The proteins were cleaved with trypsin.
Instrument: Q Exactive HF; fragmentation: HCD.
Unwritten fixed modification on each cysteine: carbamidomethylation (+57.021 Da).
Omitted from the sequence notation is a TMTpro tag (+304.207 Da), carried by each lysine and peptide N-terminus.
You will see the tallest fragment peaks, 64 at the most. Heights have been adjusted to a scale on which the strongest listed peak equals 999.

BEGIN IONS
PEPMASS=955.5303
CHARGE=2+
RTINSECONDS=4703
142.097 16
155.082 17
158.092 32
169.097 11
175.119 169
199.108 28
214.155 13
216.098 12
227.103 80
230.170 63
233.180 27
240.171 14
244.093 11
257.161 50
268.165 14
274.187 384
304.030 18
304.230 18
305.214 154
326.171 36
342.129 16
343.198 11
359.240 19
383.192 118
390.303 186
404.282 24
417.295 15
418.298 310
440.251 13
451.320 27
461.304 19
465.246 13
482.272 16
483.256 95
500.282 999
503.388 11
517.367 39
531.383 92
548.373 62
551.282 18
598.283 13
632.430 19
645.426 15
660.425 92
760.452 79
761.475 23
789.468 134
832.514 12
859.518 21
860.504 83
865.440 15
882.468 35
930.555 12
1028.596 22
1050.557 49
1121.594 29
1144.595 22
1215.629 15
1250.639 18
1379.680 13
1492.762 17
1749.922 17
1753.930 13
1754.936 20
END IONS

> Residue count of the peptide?
Its length is 15 residues.

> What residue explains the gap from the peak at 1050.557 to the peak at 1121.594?
Spacing 71.037 -> alanine (A), residue mass 71.037.

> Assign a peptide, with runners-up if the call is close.
1. IIEEAPAPGIDPEVR (0.99)

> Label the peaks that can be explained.
175.119 (y1), 274.187 (y2), 500.282 (y4), 882.468 (y8), 1050.557 (y10), 1121.594 (y11), 1250.639 (y12), 1379.680 (y13), 1492.762 (y14), 418.298 (b1), 531.383 (b2), 660.425 (b3), 789.468 (b4), 860.504 (b5), 1028.596 (b7), 158.092 (y1-NH3), 257.161 (y2-NH3), 482.272 (y4-H2O), 483.256 (y4-NH3), 598.283 (y5-NH3), 865.440 (y8-NH3), 390.303 (a1), 503.388 (a2), 632.430 (a3), 761.475 (a4), 832.514 (a5), 155.082 (int(PG)), 169.097 (int(AP)), 199.108 (int(PE-CO)), 227.103 (int(PE)), 268.165 (int(PGI)), 326.171 (int(IDP)), 342.129 (int(DPE)), 383.192 (int(PGID)), 551.282 (int(PAPGID)), 305.214 (cleaved tag)

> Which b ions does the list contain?
b1, b2, b3, b4, b5 and b7.

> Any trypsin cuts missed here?
None.

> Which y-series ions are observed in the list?
y1, y2, y4, y8, y10, y11, y12, y13 and y14.